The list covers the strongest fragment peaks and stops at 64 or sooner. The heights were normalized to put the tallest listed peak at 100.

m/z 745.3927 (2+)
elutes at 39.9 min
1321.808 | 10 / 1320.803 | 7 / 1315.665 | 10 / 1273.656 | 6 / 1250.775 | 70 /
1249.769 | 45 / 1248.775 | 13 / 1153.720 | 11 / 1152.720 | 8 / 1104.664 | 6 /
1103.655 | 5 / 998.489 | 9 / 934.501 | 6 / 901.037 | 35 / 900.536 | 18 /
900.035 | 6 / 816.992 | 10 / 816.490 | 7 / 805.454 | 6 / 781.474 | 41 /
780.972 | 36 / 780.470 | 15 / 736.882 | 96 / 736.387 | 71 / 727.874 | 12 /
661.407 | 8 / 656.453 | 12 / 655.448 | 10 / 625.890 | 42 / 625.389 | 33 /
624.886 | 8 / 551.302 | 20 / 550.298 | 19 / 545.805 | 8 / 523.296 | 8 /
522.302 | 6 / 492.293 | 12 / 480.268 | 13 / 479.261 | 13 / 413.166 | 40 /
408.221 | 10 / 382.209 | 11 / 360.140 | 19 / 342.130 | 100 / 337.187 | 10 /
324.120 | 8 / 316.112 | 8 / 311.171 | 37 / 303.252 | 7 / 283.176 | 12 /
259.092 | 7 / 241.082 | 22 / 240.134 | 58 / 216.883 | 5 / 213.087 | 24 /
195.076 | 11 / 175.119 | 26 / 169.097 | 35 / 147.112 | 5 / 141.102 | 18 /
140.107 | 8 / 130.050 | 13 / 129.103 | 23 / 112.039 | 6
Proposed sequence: QAAEREK[Propionyl]EFVAR
Confidence: 35%
Interpreted peaks: p-NH3++ at 736.882, p-H2O++ at 736.387, y1 at 175.119, y4 at 492.293, b11 at 1315.665, b8 at 998.489, y8++ at 545.805, y6 at 805.454, y7 at 934.501, y10-NH3 at 1273.656

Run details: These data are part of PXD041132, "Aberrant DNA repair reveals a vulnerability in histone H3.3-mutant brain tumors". Organism: Homo sapiens. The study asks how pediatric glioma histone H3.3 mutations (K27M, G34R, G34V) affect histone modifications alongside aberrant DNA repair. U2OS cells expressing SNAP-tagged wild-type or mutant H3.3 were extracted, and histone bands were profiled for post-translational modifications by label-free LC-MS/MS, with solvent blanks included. Sample conditions: strain: U2OS; material: cells (histone gel bands from total extract). The proteins underwent trypsin digestion. Instrument = Q Exactive HF; fragmentation = HCD.